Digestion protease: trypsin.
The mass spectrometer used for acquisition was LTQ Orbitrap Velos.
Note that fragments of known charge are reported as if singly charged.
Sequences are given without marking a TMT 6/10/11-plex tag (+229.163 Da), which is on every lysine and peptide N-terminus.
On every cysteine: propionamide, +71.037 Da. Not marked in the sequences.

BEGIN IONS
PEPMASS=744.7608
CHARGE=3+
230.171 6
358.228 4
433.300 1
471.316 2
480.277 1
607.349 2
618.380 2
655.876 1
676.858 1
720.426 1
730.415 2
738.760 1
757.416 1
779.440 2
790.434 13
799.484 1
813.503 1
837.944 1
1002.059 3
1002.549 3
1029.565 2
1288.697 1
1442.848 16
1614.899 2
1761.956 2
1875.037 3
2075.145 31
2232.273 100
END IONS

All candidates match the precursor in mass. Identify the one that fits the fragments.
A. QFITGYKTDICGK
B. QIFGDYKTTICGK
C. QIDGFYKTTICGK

Choose B, QIFGDYKTTICGK. How many b and y ions match? 8 for A, 13 for B and 10 for C.

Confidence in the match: near certain
Ions assigned: 433.300 y2; 607.349 y3; 720.426 y4; 1442.848 y8; 779.440 y9²⁺; 1614.899 y10; 1761.956 y11; 1875.037 y12; 358.228 b1; 471.316 b2; 618.380 b3; 790.434 b5; 655.876 b7²⁺; 738.760 precursor-H2O³⁺; 2232.273 precursor; 230.171 cleaved tag